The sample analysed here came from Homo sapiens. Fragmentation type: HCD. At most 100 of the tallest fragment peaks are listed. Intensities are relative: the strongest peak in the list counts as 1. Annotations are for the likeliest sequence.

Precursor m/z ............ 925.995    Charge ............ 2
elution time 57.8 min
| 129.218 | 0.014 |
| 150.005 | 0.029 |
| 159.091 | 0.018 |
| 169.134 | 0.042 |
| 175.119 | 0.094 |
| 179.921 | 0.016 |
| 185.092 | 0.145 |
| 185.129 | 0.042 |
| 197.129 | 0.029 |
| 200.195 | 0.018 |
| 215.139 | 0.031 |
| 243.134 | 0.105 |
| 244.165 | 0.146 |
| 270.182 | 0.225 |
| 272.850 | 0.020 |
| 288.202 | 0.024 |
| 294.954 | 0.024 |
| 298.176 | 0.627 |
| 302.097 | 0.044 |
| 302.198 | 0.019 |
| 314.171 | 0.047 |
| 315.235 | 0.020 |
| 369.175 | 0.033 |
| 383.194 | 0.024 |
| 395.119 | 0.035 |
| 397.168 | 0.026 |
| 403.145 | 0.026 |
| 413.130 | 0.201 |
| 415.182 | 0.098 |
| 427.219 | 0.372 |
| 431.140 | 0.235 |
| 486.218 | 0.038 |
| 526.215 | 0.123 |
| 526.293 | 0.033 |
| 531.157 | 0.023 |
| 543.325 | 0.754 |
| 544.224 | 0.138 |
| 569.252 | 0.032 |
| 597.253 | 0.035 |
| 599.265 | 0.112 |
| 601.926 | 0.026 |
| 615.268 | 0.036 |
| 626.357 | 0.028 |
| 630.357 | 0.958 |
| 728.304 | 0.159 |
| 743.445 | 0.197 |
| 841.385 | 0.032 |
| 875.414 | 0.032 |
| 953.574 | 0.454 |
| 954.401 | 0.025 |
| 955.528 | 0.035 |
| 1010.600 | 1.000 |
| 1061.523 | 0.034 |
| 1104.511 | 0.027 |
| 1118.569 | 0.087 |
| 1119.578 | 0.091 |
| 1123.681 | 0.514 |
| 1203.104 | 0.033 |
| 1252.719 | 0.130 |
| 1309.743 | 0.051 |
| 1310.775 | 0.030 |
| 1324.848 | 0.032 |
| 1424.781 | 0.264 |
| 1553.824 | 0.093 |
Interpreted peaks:
175.119 → y1
288.202 → y2
543.325 → y5
630.357 → y6
743.445 → y7
953.574 → y9
1010.600 → y10
1123.681 → y11
1252.719 → y12
1309.743 → y13
526.293 → y5-NH3
185.092 → int(SP)
185.129 → int(AL)
197.129 → int(TL-H2O)
215.139 → int(TL)
243.134 → int(LE)
298.176 → int(LSP)
314.171 → int(ALE)
Hits:
1) [Carbamyl]-AALENGELGPLLSPGTLR, probability 0.90
Modified residues: carbamylation on the N-terminus | Molecular formula: C80H135N23O27 | Monoisotopic mass: 1849.9898 Da | Share of listed intensity explained: 62% | Bonds covered: 10 of 17 | From protein: Exocyst complex component 3-like protein 2 (EXOC3L2, Q2M3D2) | Species: Homo sapiens | Precursor neutral mass: 1849.975 Da